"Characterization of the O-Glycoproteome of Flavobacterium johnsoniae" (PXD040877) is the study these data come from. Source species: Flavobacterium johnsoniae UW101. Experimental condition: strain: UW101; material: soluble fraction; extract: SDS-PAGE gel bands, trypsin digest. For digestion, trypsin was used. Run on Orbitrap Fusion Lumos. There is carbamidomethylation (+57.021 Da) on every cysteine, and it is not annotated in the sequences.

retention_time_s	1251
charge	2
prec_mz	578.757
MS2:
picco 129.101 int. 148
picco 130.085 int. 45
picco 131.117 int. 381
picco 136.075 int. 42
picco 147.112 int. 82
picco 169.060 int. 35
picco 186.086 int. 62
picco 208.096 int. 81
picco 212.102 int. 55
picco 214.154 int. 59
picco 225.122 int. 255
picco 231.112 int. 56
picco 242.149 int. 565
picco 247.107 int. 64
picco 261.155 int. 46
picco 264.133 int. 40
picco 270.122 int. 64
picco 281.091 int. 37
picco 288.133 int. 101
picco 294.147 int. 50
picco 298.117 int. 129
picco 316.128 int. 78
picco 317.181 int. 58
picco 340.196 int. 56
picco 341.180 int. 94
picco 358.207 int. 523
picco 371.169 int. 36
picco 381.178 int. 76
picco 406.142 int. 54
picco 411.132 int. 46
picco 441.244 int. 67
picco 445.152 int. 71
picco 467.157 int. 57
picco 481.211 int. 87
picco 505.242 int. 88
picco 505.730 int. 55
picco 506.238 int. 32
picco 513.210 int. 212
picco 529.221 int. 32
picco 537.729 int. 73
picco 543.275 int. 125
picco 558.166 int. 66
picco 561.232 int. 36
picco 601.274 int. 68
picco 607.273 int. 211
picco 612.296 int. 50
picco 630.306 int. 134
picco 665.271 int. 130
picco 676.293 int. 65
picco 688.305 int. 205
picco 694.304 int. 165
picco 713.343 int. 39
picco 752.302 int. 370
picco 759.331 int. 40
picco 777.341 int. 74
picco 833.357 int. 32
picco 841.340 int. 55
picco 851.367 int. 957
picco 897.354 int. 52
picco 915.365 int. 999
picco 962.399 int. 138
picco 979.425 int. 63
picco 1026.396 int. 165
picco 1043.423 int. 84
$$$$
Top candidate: IQYSCM(+15.99)PNK
P(correct): 99%
Other contenders: nothing close
Mods: oxidation on M6
Formula: C48H77N13O16S2
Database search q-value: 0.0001
Protein match: Aminomethyltransferase (gcvT, A5FBH2)
Order taken from the database: none
Peak labels:
y1-H2O	129.101
y1-NH3	130.085
imm. Y	136.075
y1	147.112
internal PN	212.102
a2	214.154
b2-NH3	225.122
b2	242.149
y2	261.155
y3-H2O	340.196
y3-NH3	341.180
y3	358.207
internal YSC	411.132
y4-CH4SO	441.244
y4	505.242
y8-H2O^2	513.210
internal YSCM(+15.99)	558.166
y5-CH4SO	601.274
y5	665.271
y6-CH4SO	688.305
y6	752.302
y7-CH4SO	851.367
y7-H2O	897.354
y7	915.365
y8-CH4SO	979.425
y8-NH3	1026.396
y8	1043.423